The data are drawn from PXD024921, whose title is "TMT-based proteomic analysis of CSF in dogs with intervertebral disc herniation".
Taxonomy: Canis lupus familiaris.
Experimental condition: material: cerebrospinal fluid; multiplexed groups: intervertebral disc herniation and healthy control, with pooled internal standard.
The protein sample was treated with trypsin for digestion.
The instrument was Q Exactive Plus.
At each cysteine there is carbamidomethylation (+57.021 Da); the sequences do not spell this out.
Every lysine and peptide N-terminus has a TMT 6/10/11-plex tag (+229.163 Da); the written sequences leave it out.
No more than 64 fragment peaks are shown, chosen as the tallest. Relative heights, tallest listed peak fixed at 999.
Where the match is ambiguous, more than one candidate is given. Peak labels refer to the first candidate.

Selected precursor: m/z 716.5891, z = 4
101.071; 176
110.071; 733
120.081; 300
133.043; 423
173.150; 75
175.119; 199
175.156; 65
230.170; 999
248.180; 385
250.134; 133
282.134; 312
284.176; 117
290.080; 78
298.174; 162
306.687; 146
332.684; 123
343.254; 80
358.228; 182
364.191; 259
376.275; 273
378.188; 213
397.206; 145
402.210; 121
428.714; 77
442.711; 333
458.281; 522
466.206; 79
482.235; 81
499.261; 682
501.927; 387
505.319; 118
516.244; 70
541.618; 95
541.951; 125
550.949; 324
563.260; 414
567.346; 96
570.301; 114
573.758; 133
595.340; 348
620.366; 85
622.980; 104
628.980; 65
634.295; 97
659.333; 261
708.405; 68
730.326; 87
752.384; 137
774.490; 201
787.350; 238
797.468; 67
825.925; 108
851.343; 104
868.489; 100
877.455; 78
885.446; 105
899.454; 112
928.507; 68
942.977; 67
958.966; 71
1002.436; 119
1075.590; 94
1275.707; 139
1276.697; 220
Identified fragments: [(101.07, "Imm-Q"), (110.07, "Imm-H"), (120.08, "Imm-F"), (133.04, "Imm-C(cam)"), (175.12, "y1"), (230.17, "tag ion"), (250.13, "y5-64^2+"), (282.13, "y5^2+"), (290.08, "int(CE)"), (298.17, "b3^2+"), (343.25, "b1"), (378.19, "b4^2+"), (402.21, "y4-64"), (442.71, "b5^2+"), (458.28, "b2"), (466.21, "y4"), (499.26, "y5-64"), (501.93, "b8^3+"), (516.24, "b6^2+"), (550.95, "b9^3+"), (563.26, "y5"), (567.35, "a3"), (570.30, "y6-64"), (573.76, "b7^2+"), (595.34, "b3"), (628.98, "b11^3+"), (634.30, "y6"), (730.33, "y7-64"), (752.38, "b8^2+"), (787.35, "y8-64"), (825.93, "b9^2+"), (851.34, "y8"), (899.45, "b10^2+"), (942.98, "b11^2+"), (1002.44, "y10-64")]
Suggested sequence: IN(deam)HCEFDKFFSQGCAPGSM(ox)R, probable; IN(deam)HCEFDKFFSQGCAP(ox)GSMR, outside chance
Formula: C118[13C]8H189N31[15N]2O37S3
Intensity explained: 69%
Bonds covered: 16 of 19
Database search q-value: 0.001
Neutral mass: 2862.327 Da